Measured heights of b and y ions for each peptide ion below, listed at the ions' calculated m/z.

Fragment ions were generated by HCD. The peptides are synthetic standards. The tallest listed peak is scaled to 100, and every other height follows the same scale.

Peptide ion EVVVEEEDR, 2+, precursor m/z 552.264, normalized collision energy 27
	mz 175.119 intensity 5 (y1)
	mz 229.118 intensity 50 (b2)
	mz 290.146 intensity 5 (y2)
	mz 328.187 intensity 21 (b3)
	mz 388.675 intensity 13 (y6++)
	mz 419.188 intensity 9 (y3)
	mz 427.255 intensity 3 (b4)
	mz 438.209 intensity 10 (y7++)
	mz 548.231 intensity 35 (y4)
	mz 677.274 intensity 100 (y5)
	mz 776.342 intensity 92 (y6)
	mz 875.411 intensity 71 (y7)

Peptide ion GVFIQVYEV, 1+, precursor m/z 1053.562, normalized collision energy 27
	mz 247.129 intensity 2 (y2)
	mz 304.166 intensity 72 (b3)
	mz 410.192 intensity 9 (y3)
	mz 417.250 intensity 50 (b4)
	mz 509.261 intensity 5 (y4)
	mz 545.308 intensity 57 (b5)
	mz 637.319 intensity 22 (y5)
	mz 644.377 intensity 100 (b6)
	mz 750.403 intensity 4 (y6)
	mz 807.440 intensity 37 (b7)
	mz 936.483 intensity 32 (b8)

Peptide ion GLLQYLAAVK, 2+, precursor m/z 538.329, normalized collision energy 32
	mz 147.113 intensity 15 (y1)
	mz 171.113 intensity 41 (b2)
	mz 246.181 intensity 12 (y2)
	mz 284.197 intensity 18 (b3)
	mz 317.218 intensity 18 (y3)
	mz 388.255 intensity 24 (y4)
	mz 396.734 intensity 3 (y7++)
	mz 412.255 intensity 2 (b4)
	mz 453.276 intensity 7 (y8++)
	mz 501.340 intensity 26 (y5)
	mz 575.319 intensity 2 (b5)
	mz 664.403 intensity 100 (y6)
	mz 688.403 intensity 1 (b6)
	mz 759.440 intensity 3 (b7)
	mz 792.461 intensity 61 (y7)
	mz 905.545 intensity 32 (y8)

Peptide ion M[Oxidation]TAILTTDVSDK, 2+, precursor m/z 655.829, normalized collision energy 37
	mz 147.113 intensity 8 (y1)
	mz 249.090 intensity 100 (b2)
	mz 262.140 intensity 12 (y2)
	mz 320.127 intensity 34 (b3)
	mz 349.172 intensity 34 (y3)
	mz 433.212 intensity 9 (b4)
	mz 448.240 intensity 26 (y4)
	mz 563.267 intensity 15 (y5)
	mz 664.315 intensity 25 (y6)
	mz 765.362 intensity 46 (y7)
	mz 878.447 intensity 59 (y8)
	mz 991.531 intensity 28 (y9)
	mz 1062.568 intensity 22 (y10)
	mz 1163.615 intensity 6 (y11)

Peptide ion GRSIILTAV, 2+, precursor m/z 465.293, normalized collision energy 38
	mz 118.086 intensity 54 (y1)
	mz 189.123 intensity 43 (y2)
	mz 214.130 intensity 7 (b2)
	mz 264.169 intensity 2 (b5++)
	mz 290.171 intensity 3 (y3)
	mz 301.162 intensity 9 (b3)
	mz 371.235 intensity 2 (b7++)
	mz 414.246 intensity 38 (b4)
	mz 527.330 intensity 100 (b5)
	mz 640.414 intensity 49 (b6)
	mz 741.462 intensity 31 (b7)
	mz 812.499 intensity 12 (b8)